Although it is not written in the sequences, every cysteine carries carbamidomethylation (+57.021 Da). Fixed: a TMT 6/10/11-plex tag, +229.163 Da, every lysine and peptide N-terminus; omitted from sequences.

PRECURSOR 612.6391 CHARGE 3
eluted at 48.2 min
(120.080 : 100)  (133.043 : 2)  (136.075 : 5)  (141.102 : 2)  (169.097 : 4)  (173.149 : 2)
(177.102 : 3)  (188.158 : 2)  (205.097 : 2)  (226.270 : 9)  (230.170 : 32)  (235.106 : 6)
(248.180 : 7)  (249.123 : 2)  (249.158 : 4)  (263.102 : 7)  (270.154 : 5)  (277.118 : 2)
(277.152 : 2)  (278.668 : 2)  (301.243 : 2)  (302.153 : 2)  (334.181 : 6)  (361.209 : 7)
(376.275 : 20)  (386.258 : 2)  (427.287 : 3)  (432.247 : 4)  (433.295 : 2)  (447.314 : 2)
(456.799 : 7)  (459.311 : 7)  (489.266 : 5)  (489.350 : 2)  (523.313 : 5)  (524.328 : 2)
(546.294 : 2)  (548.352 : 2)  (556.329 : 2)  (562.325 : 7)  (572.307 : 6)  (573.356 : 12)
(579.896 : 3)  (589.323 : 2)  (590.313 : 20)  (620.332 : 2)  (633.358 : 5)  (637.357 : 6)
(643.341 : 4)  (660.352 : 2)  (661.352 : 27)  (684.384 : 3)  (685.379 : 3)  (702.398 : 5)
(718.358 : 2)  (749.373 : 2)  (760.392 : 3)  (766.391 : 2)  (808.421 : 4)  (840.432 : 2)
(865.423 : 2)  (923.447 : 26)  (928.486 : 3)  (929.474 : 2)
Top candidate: MAGTAFDFENM[Oxidation]K (99%)
Elemental formula: C75[13C]8H128N16[15N]2O24S2
Calculated monoisotopic mass: 1834.8999 Da
Explained intensity: 73%
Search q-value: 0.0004
Protein match: Rab GDP dissociation inhibitor alpha (GDI1, P31150)
Order not shown by the fragments: none
Fragment matches: y1 376.275 | y2 523.313 | y3 637.357 | y4 766.391 | b1 361.209 | b2 432.247 | b3 489.266 | b4 590.313 | b5 661.352 | b6 808.421 | b7 923.447 | y2-CH4SO 459.311 | y3-CH4SO 573.356 | y3-NH3 620.332 | y4-CH4SO 702.398 | y4-NH3 749.373 | b4-H2O 572.307 | b5-H2O 643.341 | a5 633.358 | internal FD-CO 235.106 | internal FE-CO 249.123 | internal FD 263.102 | internal FE 277.118 | imm. F 120.080 | tag ion 230.170

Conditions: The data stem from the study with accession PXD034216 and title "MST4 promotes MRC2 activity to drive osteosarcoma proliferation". Sample from Homo sapiens. Sample details: strain: SaOS-2; material: osteosarcoma cells; tmt mix: MST4 overexpression and empty vector control, three replicates each. The digesting enzyme was trypsin. Mass spectrometer Orbitrap Fusion, fragmentation HCD.